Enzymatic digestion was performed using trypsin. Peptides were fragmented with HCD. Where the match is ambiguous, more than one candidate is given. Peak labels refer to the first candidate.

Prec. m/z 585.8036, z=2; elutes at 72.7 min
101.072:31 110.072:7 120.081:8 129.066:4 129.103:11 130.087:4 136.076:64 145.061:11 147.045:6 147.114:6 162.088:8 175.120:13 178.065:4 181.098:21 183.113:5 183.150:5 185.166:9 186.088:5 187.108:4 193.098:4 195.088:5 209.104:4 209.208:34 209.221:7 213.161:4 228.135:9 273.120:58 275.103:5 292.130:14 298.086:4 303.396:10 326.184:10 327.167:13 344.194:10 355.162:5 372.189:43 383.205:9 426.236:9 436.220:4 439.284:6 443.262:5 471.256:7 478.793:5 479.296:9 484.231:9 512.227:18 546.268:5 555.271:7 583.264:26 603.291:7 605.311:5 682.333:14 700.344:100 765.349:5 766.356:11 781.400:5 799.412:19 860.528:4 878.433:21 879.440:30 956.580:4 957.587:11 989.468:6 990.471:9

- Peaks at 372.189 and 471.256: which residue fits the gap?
  The match is valine (V): gap 99.067, residue mass 99.068.

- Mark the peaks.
  y3 (326.18), y4 (383.21), y5 (546.27), y6 (603.29), y7 (700.34), y8 (799.41), b2 (145.06), b3 (273.12), b4 (372.19), b5 (471.26), b4-NH3 (355.16), a4 (344.19), a5 (443.26), internal-GQ (186.09), internal-GH (195.09), internal-HA (209.10), internal-QV (228.14), internal-PGYGH (512.23), internal-PGYGHA (583.26), imm(Q) (101.07), imm(H) (110.07), imm(Y) (136.08)

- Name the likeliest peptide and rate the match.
  SGQVVPGYGHAV (0.99)

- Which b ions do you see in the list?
  b2, b3, b4 and b5.

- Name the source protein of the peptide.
  Probable citrate synthase, mitochondrial (Cs1, Q9W401), residues 339 to 350; it is shared, with other genes numbering 1.